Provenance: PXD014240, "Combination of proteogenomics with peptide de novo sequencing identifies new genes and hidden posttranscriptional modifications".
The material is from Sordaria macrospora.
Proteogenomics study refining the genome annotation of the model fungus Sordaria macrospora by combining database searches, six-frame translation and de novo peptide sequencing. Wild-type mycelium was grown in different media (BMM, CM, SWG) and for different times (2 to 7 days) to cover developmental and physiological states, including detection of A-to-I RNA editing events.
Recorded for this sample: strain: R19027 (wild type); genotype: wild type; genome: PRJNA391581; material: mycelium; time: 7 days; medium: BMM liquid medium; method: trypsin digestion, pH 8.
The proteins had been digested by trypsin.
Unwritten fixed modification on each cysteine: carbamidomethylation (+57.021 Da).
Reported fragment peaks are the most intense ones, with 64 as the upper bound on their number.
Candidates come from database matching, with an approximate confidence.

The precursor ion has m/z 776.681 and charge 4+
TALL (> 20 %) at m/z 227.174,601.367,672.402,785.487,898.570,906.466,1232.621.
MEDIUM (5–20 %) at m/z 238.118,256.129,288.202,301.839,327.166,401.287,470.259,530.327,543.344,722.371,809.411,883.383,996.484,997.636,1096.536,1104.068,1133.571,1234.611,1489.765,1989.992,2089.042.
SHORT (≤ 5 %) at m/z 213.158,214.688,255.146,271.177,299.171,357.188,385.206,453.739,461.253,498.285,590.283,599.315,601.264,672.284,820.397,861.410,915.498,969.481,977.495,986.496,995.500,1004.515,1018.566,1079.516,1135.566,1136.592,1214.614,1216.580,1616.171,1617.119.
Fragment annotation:
ion	m/z
y2	288.202
y3	401.287
y4	530.327
y5	601.367
y6	672.402
y7	785.487
y8	898.570
y9	997.636
b2	227.174
b9	1018.566
y2-NH3	271.177
b19-H2O	1989.992
b19-H2O²⁺	995.500
b20-H2O	2089.042
internal-LV	213.158
internal-IAAE	385.206
Hits:
1. ILVDLAHQQDKEVGDGTTSVVLIAAELLR (90%)
Modified residues: none
Formula: C136H231N37O45
Intensity explained: 56%
Backbone bonds with an ion: 10 of 28
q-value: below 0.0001
Species: Sordaria macrospora
Stretches of unproven order: V3-Q9, D10-V20, L28-R29
Further peaks fit a co-eluting peptide: LAFQEFM[Oxidation]IVPSAAPSFSEALR [z=3] - y7 809.411, y8 906.466, b8 996.484, y11 1135.566, y12 1232.621